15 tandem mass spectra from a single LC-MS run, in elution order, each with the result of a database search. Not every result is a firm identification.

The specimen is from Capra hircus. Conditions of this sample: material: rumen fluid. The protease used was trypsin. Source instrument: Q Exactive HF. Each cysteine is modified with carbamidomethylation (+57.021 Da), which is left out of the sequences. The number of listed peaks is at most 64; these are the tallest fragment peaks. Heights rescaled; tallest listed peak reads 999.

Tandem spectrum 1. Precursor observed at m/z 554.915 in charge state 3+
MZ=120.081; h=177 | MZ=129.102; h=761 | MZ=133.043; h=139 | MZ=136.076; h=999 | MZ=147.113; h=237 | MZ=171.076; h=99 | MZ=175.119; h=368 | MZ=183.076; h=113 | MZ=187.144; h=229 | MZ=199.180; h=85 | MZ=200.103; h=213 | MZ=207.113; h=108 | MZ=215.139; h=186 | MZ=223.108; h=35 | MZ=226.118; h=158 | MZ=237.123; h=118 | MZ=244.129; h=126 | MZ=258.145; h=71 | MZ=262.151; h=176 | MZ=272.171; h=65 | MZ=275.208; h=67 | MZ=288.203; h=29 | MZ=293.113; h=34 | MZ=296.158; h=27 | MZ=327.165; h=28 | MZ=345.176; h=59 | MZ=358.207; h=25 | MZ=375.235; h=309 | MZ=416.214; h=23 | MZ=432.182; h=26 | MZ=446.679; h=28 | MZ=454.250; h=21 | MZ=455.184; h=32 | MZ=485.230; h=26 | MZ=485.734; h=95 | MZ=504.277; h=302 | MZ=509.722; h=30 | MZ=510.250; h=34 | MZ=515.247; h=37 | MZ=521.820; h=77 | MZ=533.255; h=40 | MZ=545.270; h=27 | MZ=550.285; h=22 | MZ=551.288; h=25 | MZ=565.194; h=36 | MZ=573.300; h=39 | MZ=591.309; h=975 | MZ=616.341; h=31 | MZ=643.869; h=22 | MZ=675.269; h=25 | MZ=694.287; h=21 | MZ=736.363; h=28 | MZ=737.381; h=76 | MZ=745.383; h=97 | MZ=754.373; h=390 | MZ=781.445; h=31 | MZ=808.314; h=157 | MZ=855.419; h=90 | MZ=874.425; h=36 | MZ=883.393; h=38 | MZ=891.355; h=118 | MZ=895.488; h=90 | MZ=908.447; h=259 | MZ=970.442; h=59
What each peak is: [(175.119, "y1 +R"), (262.151, "y2 +S"), (375.235, "y3 +L"), (504.277, "y4 +E"), (591.309, "y5 +S"), (296.158, "y5²⁺"), (754.373, "y6 +Y"), (855.419, "y7 +T"), (970.442, "y8 +D"), (244.129, "b2 +DK"), (345.176, "b3 +T"), (533.255, "b5 +ST"), (808.314, "b7 +CD"), (455.184, "b8²⁺ +T"), (358.207, "y3-NH3"), (573.300, "y5-H2O"), (736.363, "y6-H2O"), (226.118, "b2-H2O"), (327.165, "b3-H2O"), (515.247, "b5-H2O"), (675.269, "b6-H2O"), (891.355, "b8-H2O"), (133.043, "immonium C(cam)"), (136.076, "immonium Y")]
Candidate sequences:
* DKTSTCDTYSELSR	99%
Elemental formula: C66H107N19O29S
Species: Capra hircus

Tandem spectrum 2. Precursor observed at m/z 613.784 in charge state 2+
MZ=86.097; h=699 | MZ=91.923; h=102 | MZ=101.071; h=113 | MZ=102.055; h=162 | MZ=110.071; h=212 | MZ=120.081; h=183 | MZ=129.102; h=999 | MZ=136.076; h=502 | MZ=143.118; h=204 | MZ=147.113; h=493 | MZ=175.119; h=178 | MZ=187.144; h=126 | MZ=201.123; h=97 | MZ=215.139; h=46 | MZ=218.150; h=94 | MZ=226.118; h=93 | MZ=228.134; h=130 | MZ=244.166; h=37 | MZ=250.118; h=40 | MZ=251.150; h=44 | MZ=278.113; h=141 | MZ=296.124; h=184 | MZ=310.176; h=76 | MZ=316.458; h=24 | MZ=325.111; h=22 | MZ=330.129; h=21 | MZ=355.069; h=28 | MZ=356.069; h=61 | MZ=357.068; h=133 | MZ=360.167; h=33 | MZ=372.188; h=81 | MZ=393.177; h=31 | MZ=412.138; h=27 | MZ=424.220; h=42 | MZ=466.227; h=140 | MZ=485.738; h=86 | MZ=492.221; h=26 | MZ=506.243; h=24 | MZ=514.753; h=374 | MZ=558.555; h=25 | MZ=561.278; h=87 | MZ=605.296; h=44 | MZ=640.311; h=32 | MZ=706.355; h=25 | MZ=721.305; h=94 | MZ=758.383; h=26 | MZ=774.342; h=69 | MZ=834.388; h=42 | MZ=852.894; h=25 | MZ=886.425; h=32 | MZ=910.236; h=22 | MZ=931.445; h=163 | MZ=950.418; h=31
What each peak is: [(147.113, "y1 +K"), (310.176, "y2 +Y"), (424.220, "y3 +N"), (561.278, "y4 +H"), (721.305, "y5 +C"), (834.388, "y6 +L"), (931.445, "y7 +P"), (466.227, "y7²⁺"), (514.753, "y8²⁺ +P"), (296.124, "b3 +(pyro)-QSP"), (393.177, "b4 +P"), (129.102, "y1-H2O"), (506.243, "y8-NH3²⁺"), (278.113, "b3-H2O"), (412.138, "internal CHN"), (86.097, "immonium L/I"), (101.071, "immonium Q"), (110.071, "immonium H"), (136.076, "immonium Y")]
Candidate sequences:
* (pyro)-QSPPLCHNYK	99%
Elemental formula: C54H79N15O16S

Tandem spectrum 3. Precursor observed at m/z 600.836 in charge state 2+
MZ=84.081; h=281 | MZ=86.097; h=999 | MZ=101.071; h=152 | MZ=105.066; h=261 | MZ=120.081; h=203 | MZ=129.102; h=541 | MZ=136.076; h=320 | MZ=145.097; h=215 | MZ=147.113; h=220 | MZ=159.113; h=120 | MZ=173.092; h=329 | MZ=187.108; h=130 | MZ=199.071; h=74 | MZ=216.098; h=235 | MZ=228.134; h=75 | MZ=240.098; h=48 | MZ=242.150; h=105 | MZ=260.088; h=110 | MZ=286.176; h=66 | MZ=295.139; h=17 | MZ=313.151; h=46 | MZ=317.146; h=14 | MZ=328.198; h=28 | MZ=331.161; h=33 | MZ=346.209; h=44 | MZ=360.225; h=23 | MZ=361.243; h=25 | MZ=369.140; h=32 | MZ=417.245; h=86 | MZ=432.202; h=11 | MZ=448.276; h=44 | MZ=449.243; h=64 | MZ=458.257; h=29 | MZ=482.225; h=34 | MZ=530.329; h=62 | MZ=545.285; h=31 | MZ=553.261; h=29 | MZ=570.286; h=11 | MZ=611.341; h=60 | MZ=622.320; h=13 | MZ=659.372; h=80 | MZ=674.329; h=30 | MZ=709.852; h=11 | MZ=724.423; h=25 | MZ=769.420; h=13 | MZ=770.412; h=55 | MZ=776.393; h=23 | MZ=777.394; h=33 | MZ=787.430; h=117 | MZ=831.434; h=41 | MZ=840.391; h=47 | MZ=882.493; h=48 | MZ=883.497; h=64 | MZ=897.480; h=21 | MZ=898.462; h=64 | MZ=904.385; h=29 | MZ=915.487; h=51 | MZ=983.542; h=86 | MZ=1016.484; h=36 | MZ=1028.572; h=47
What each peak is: -
Candidate sequences: unassigned

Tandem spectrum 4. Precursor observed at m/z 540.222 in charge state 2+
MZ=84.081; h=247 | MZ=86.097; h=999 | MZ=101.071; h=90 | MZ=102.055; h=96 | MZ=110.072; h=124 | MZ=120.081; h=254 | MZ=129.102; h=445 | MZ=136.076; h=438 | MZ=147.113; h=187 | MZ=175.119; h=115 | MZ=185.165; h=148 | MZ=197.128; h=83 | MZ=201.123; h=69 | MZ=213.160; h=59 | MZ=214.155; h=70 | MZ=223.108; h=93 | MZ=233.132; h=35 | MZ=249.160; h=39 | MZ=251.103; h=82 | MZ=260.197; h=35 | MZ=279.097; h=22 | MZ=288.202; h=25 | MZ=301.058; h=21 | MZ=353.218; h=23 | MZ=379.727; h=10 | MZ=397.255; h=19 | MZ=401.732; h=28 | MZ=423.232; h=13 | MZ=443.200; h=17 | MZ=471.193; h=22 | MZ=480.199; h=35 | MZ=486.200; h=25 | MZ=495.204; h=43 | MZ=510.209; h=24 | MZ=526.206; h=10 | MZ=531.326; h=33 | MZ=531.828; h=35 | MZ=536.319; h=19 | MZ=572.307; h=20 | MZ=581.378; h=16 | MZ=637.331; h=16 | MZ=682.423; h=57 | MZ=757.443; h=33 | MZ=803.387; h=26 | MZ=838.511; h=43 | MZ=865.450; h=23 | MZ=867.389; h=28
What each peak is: -
Candidate sequences: unknown

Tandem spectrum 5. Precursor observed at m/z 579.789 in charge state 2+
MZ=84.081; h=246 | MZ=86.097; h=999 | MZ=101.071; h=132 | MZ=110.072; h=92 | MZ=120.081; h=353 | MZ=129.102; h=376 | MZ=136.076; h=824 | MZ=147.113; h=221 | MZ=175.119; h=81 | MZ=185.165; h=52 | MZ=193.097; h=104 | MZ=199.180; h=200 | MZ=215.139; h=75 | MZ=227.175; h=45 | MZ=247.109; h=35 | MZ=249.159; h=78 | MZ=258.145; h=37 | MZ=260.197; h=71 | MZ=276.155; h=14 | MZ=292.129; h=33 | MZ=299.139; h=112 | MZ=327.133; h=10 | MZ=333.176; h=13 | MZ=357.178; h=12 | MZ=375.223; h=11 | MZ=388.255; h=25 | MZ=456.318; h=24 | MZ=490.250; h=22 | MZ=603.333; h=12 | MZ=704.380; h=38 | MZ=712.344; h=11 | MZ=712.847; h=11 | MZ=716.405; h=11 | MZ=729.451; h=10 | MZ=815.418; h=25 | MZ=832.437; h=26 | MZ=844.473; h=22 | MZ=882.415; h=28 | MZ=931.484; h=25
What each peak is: [(147.113, "y1 +K"), (260.197, "y2 +L"), (375.223, "y3 +D"), (490.250, "y4 +D"), (603.333, "y5 +I"), (704.380, "y6 +T"), (832.437, "y7 +Q"), (327.133, "b2 +YY"), (129.102, "y1-H2O"), (815.418, "y7-NH3"), (299.139, "a2"), (215.139, "internal TI"), (292.129, "internal YQ"), (84.081, "immonium K-NH3"), (86.097, "immonium L/I"), (101.071, "immonium Q"), (136.076, "immonium Y")]
Candidate sequences:
* YYQTIDDLK	98%
Elemental formula: C53H79N11O18

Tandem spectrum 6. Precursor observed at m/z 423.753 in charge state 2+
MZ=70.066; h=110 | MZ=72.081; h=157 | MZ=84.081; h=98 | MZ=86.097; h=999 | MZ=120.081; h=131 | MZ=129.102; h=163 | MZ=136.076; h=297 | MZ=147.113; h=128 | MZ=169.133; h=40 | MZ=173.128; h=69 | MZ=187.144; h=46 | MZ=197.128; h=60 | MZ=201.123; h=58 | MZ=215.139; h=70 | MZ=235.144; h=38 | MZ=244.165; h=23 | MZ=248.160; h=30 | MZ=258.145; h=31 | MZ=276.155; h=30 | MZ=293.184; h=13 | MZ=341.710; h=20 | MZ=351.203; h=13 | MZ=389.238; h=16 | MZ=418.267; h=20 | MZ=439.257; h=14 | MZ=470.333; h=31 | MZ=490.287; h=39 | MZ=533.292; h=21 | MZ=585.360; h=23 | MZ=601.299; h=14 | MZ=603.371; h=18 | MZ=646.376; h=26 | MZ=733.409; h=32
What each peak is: -
Candidate sequences: none found

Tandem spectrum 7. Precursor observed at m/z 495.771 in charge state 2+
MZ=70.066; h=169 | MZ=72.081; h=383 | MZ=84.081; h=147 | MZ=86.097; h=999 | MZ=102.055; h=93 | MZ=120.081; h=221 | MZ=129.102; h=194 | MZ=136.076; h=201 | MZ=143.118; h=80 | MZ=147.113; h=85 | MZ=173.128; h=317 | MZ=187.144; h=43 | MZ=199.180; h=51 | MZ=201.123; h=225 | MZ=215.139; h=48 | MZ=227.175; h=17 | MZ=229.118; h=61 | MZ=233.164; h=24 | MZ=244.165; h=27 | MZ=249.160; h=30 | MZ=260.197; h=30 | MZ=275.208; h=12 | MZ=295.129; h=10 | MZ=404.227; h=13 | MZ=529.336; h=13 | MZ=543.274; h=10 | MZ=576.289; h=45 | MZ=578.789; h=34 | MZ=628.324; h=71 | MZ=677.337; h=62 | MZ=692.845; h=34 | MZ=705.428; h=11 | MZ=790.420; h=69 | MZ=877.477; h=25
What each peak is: -
Candidate sequences: unassigned

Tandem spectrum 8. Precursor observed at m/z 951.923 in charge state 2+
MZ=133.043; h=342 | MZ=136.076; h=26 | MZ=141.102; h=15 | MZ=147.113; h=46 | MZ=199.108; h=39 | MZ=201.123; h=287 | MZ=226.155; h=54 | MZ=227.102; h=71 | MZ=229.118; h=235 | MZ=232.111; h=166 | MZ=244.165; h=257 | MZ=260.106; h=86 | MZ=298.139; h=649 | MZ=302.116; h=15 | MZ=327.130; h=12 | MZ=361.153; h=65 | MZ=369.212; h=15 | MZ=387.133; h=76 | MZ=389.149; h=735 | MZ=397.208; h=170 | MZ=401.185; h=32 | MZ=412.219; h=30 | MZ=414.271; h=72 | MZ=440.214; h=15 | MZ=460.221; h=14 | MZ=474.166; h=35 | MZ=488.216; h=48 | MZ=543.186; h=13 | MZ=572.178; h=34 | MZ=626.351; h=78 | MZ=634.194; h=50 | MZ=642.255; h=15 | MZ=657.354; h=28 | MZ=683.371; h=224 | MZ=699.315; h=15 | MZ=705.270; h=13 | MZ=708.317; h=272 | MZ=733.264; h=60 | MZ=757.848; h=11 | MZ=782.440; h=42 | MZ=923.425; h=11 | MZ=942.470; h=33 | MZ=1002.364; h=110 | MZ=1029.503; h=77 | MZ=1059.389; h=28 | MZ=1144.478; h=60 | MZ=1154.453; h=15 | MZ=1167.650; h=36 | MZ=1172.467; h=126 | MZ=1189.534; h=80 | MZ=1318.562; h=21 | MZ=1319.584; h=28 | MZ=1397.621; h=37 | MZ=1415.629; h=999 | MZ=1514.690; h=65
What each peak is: [(147.113, "y1 +K"), (244.165, "y2 +P"), (414.271, "y4 +GL"), (626.351, "y6 +PD"), (683.371, "y7 +G"), (782.440, "y8 +V"), (942.470, "y9 +C"), (1029.503, "y10 +S"), (1189.534, "y11 +C"), (1415.629, "y13 +PE"), (708.317, "y13²⁺"), (1514.690, "y14 +V"), (757.848, "y14²⁺"), (229.118, "b2 +DI"), (389.149, "b3 +C"), (488.216, "b4 +V"), (226.155, "y2-H2O"), (1397.621, "y13-H2O"), (699.315, "y13-H2O²⁺"), (201.123, "a2"), (361.153, "a3"), (460.221, "a4"), (199.108, "internal PE-CO"), (227.102, "internal PE"), (232.111, "internal CV-CO"), (260.106, "internal CV"), (327.130, "internal GPDG"), (387.133, "internal PEC"), (474.166, "internal PECS"), (634.194, "internal PECSC"), (733.264, "internal PECSCV"), (133.043, "immonium C(cam)")]
Candidate sequences:
* DICVPECSCVGPDGLPK	99%
Elemental formula: C78H127N21O28S3
Species: Capra hircus

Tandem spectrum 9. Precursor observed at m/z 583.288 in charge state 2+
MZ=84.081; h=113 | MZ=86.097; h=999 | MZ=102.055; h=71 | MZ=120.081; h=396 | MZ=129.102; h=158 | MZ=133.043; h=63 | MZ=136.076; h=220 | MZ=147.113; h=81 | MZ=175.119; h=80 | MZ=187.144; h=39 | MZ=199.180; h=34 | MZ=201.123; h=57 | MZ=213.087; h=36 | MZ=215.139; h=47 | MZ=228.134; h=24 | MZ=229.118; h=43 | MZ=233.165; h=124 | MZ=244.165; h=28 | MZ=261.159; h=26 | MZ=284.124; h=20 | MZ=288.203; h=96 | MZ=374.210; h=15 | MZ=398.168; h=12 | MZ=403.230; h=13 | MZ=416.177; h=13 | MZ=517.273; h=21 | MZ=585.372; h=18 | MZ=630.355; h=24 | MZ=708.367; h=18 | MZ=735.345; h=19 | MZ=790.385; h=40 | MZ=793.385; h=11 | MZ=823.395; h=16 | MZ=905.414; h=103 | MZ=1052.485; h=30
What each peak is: -
Candidate sequences: no confident match

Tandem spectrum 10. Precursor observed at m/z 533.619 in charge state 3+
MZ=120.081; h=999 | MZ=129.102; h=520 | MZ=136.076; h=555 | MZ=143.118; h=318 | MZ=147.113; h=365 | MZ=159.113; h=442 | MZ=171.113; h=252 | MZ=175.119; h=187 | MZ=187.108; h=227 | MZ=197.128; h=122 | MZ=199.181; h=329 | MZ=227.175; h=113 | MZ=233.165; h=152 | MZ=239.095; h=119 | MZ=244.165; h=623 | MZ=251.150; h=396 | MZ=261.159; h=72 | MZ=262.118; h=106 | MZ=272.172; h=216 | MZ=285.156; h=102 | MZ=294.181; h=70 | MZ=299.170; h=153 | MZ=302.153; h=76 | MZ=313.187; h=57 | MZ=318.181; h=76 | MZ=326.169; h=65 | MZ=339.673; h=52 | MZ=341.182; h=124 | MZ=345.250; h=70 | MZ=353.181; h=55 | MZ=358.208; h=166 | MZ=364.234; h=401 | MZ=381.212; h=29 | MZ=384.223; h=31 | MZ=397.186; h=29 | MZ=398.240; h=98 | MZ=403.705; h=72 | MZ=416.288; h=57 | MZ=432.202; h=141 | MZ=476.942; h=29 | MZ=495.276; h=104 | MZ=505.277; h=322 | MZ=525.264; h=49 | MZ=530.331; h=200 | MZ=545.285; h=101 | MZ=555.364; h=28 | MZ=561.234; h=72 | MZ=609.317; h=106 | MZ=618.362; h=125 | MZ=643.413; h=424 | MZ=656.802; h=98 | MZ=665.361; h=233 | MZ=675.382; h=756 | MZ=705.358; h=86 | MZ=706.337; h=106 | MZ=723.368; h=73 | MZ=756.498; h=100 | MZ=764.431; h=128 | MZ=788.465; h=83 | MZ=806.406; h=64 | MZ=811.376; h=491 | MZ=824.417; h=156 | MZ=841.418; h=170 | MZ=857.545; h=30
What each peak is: [(147.113, "y1 +K"), (244.165, "y2 +P"), (358.208, "y3 +N"), (505.277, "y4 +F"), (618.362, "y5 +L"), (675.382, "y6 +G"), (788.465, "y7 +I"), (251.150, "b2 +IH"), (364.234, "b3 +L"), (495.276, "b4 +M"), (609.317, "b5 +N"), (811.376, "b7 +SD"), (129.102, "y1-H2O"), (341.182, "y3-NH3"), (339.673, "b6-H2O²⁺"), (397.186, "b7-H2O²⁺"), (143.118, "internal IG-CO"), (171.113, "internal IG"), (233.165, "internal LF-CO"), (261.159, "internal LF"), (262.118, "internal FN"), (318.181, "internal GLF"), (120.081, "immonium F")]
Candidate sequences:
* IHLMNSDIGLFNPK	99%
Elemental formula: C72H115N19O20S

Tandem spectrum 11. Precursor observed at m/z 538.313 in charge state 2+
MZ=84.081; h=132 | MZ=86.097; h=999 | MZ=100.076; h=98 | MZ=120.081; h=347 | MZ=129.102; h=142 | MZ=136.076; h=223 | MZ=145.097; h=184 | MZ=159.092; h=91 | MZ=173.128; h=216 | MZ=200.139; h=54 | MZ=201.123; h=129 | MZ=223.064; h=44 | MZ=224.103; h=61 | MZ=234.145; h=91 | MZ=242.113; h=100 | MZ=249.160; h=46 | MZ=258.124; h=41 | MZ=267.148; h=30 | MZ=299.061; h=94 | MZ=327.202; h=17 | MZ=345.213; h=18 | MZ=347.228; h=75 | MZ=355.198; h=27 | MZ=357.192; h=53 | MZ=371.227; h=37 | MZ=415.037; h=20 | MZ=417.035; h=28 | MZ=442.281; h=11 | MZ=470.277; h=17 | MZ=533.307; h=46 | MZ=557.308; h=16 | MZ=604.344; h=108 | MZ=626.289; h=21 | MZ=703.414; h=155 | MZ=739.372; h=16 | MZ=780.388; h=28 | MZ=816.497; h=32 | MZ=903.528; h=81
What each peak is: [(234.145, "y2 +SK"), (347.228, "y3 +L"), (533.307, "y4 +W"), (604.344, "y5 +A"), (703.414, "y6 +V"), (816.497, "y7 +I"), (903.528, "y8 +S"), (129.102, "y1-H2O"), (242.113, "b3-H2O"), (355.198, "b4-H2O"), (145.097, "a2"), (173.128, "internal SI-CO"), (201.123, "internal SI"), (258.124, "internal AW"), (357.192, "internal VAW"), (371.227, "internal SIVA"), (470.277, "internal IVAW"), (84.081, "immonium K-NH3"), (86.097, "immonium L/I"), (159.092, "immonium W")]
Candidate sequences:
* ATSIVAWLSK	99%
Elemental formula: C50H82N12O14

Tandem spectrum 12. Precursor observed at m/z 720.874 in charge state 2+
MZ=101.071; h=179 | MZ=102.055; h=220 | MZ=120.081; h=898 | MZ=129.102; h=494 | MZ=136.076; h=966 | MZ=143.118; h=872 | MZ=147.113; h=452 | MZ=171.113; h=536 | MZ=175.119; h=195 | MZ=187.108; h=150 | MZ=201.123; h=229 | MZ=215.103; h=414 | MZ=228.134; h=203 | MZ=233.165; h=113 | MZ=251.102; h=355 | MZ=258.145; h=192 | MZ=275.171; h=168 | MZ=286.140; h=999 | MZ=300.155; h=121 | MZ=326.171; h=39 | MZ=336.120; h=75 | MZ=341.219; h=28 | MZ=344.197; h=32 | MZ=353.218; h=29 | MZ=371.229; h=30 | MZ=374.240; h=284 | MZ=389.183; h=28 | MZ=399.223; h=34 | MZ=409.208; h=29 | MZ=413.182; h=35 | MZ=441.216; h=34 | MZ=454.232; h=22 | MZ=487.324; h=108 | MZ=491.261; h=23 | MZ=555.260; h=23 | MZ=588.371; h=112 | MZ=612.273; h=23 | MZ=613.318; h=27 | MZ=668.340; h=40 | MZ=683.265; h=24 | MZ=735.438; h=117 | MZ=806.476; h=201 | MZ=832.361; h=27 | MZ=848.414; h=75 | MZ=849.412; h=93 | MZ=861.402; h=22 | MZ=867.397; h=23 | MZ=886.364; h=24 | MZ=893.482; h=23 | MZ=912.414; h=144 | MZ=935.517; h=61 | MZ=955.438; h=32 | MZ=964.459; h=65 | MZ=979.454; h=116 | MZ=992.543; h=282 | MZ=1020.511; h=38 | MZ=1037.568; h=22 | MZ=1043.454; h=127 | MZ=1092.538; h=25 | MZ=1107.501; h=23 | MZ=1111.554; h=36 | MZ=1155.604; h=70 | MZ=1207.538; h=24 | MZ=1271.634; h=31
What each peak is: -
Candidate sequences: none found
A peptide near this m/z would explain some peaks: VDALMDEINFM(ox)K (2+), giving y1 147.113, b2 215.103, b3 286.140, b4 399.223, y3 441.216, y4 555.260, y5 668.340, y7 912.414, y8 1043.454

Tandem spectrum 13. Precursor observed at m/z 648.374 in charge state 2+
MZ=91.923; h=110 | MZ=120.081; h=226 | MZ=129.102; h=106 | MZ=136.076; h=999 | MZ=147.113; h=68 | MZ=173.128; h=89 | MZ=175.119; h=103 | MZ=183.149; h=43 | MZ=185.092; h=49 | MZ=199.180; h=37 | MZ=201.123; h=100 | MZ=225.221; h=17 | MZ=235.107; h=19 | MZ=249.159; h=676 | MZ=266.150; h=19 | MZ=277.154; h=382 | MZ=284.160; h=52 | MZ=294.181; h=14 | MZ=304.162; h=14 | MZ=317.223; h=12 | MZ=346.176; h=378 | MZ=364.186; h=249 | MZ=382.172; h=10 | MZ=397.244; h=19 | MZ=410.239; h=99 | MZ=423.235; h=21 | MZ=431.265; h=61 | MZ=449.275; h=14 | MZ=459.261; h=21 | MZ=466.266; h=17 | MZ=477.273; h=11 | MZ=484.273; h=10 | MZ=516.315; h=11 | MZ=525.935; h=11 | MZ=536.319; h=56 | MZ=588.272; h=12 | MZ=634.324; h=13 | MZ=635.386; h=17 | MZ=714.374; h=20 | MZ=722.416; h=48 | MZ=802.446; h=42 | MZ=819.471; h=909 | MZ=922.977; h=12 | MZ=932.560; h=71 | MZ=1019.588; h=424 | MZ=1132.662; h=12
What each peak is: [(175.119, "y1 +R"), (423.235, "y3 +FT"), (536.319, "y4 +I"), (635.386, "y5 +V"), (722.416, "y6 +S"), (819.471, "y7 +P"), (410.239, "y7²⁺"), (932.560, "y8 +L"), (1019.588, "y9 +S"), (1132.662, "y10 +L"), (277.154, "b2 +YL"), (364.186, "b3 +S"), (477.273, "b4 +L"), (802.446, "y7-NH3"), (346.176, "b3-H2O"), (459.261, "b4-H2O"), (249.159, "a2"), (449.275, "a4"), (173.128, "internal LS-CO"), (185.092, "internal PS"), (201.123, "internal LS"), (266.150, "internal PSV-H2O"), (284.160, "internal PSV"), (397.244, "internal LPSV"), (120.081, "immonium F"), (136.076, "immonium Y")]
Candidate sequences:
* YLSLPSVIFTR	99%
Elemental formula: C62H98N14O16

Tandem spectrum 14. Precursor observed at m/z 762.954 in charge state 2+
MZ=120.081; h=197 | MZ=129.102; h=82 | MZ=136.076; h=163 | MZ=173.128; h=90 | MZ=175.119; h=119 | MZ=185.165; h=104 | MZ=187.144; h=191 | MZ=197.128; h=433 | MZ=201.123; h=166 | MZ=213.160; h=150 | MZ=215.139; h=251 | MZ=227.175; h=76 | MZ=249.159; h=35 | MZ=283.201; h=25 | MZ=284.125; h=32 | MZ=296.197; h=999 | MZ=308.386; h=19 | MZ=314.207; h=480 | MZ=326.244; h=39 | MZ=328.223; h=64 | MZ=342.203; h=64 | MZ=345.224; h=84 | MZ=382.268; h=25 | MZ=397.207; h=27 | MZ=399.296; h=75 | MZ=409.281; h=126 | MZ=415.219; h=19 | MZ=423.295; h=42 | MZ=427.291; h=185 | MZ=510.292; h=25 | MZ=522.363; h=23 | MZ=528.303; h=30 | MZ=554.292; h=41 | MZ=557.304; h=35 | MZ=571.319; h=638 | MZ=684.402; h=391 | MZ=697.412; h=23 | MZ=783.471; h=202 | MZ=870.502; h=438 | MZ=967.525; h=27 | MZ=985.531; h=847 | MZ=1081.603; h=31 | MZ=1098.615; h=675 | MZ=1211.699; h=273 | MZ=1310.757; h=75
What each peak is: [(175.119, "y1 +R"), (345.224, "y3 +VA"), (571.319, "y5 +PE"), (684.402, "y6 +L"), (783.471, "y7 +V"), (870.502, "y8 +S"), (985.531, "y9 +D"), (1098.615, "y10 +L"), (1211.699, "y11 +L"), (1310.757, "y12 +V"), (215.139, "b2 +LT"), (314.207, "b3 +V"), (427.291, "b4 +L"), (554.292, "y5-NH3"), (967.525, "y9-H2O"), (197.128, "b2-H2O"), (296.197, "b3-H2O"), (409.281, "b4-H2O"), (522.363, "b5-H2O"), (187.144, "a2"), (399.296, "a4"), (173.128, "internal TV-CO"), (185.165, "internal VL-CO"), (201.123, "internal TV"), (213.160, "internal VL"), (227.175, "internal LL"), (326.244, "internal VLL"), (342.203, "internal LLD"), (397.207, "internal PEVA"), (415.219, "internal LDSV")]
Candidate sequences:
* LTVLLDSVLPEVAR	99%
Elemental formula: C69H121N17O21

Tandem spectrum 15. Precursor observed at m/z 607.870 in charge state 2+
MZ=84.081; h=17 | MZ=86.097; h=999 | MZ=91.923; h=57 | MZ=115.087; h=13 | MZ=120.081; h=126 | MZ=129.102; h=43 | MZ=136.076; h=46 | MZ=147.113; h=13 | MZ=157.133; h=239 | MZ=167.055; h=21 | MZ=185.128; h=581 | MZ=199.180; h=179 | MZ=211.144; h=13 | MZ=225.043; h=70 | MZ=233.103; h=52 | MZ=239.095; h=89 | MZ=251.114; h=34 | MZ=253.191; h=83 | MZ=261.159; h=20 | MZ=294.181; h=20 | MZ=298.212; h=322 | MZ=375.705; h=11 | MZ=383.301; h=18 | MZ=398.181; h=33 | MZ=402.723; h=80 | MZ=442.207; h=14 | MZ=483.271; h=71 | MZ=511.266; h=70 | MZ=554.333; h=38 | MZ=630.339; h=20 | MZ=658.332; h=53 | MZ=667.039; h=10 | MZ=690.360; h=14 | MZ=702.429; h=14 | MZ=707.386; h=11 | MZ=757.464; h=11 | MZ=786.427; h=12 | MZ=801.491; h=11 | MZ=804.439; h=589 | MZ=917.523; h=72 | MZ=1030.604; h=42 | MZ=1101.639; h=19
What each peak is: -
Candidate sequences: no confident match